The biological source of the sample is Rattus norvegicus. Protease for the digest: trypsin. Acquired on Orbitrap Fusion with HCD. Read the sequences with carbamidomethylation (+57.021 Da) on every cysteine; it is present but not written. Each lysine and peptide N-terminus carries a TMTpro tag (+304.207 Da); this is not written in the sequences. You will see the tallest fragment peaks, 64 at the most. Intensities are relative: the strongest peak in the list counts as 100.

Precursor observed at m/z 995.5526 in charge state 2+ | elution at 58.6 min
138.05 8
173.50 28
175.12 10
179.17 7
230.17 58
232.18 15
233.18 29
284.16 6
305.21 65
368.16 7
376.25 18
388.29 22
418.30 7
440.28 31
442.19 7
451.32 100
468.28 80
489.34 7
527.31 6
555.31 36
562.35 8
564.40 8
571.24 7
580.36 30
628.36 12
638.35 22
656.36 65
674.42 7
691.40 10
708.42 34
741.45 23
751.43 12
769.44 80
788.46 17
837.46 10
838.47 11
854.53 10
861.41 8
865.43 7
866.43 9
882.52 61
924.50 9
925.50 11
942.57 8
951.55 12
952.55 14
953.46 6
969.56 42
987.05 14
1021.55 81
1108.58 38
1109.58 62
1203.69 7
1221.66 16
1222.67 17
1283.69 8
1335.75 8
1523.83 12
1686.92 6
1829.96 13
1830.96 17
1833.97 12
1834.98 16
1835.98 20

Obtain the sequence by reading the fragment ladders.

The precursor ion (m/z 995.5526, charge 2+) has a neutral mass of 1989.091 Da.

Stepping through the y ions from the C-terminus, beginning from water plus a proton (19.018):
y1 451.32: +432.30 = K(+304.21)
y2 580.36: +129.04 = E
y3 708.42: +128.06 = Q
y4 837.46: +129.04 = E
y5 924.50: +87.04 = S
y6 1021.55: +97.05 = P
y7 1108.58: +87.03 = S
y8 1221.66: +113.08 = L/I
Gap between the last y ion and the whole peptide (MH+): 768.44 = an open gap

b series, N-terminal residue first, counted from a proton (1.007):
b1 468.28: +467.27 = Y with the terminal +304.21
b2 555.31: +87.03 = S
b3 656.36: +101.05 = T
b4 769.44: +113.08 = L/I
b5 882.52: +113.08 = L/I
b6 969.56: +87.04 = S

Calculated mass 1989.092 Da; matched peptide YSTLLSPSEQEK. Note that the steps do not separate L from I.

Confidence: almost certain
Fragment matches:
451.32 y1
580.36 y2
708.42 y3
837.46 y4
924.50 y5
1021.55 y6
1108.58 y7
1221.66 y8
468.28 b1
555.31 b2
656.36 b3
769.44 b4
882.52 b5
969.56 b6
562.35 y2-H2O
691.40 y3-NH3
638.35 b3-H2O
751.43 b4-H2O
951.55 b6-H2O
440.28 a1
527.31 a2
628.36 a3
741.45 a4
854.53 a5
442.19 PSEQ internal
571.24 PSEQE internal
305.21 intact tag
838.47 y4 M+1
952.55 b6-H2O M+1
1222.67 y8 M+1